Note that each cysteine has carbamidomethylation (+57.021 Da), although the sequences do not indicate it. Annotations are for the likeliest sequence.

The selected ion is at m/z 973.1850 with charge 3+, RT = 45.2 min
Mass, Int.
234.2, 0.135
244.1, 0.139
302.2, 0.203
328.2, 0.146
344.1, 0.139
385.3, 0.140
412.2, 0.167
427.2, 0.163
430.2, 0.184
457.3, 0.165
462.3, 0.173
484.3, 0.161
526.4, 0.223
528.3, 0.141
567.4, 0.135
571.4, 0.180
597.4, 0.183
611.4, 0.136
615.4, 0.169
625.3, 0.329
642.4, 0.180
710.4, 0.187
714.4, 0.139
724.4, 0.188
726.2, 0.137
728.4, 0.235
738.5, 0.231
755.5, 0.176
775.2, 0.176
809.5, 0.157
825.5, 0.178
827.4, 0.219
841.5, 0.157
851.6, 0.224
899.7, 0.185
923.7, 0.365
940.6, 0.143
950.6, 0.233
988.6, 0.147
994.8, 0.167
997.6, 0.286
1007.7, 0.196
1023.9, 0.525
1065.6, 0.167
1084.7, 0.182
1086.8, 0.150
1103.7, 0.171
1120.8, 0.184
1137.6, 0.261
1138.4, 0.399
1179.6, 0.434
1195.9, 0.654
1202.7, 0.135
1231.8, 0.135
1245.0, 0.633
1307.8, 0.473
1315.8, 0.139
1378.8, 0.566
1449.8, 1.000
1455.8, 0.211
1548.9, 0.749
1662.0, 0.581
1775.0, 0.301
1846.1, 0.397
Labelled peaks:
  234.2 y2
  244.1 b3
  412.2 b5-H2O
  430.2 b5
  462.3 y4
  625.3 y5
  738.5 y6
  775.2 y14^2
  851.6 y7
  923.7 y17^2
  950.6 y8
  1023.9 y19^2
  1065.6 y9
  1137.6 y21^2
  1179.6 y10
  1245.0 y23^2
  1307.8 y11
  1378.8 y12
  1449.8 y13
  1548.9 y14
  1662.0 y15
  1775.0 y16
  1846.1 y17
Suggested sequence: GADGEVDEVTVALLVAAKNDVLLYDISK
How sure: very high, 99%
Elemental formula: C129H213N31O45; Calculated mass: 2916.5332 Da; Precursor mass error: -0.0 ppm; Precursor neutral mass: 2916.533 Da; Stretches of unproven order: G1-D3, G4-E5, V6-D7, E8-V9, T10-V11, D25-I26, S27-K28

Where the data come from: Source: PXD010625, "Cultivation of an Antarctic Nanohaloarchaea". The sample: run type: fraction series; organism: Candidatus Nanohaloarchaeum antarcticus with Halorubrum lacusprofundi (enrichment co-culture); material: cells (whole cell protein extract); extract: SDS-PAGE gel slice, in-gel trypsin digest; fraction: gel slice below 52 kDa. Proteolysis: trypsin. Data acquired on Orbitrap Fusion Lumos. MS2 resolution: low (0.5 m/z tolerance).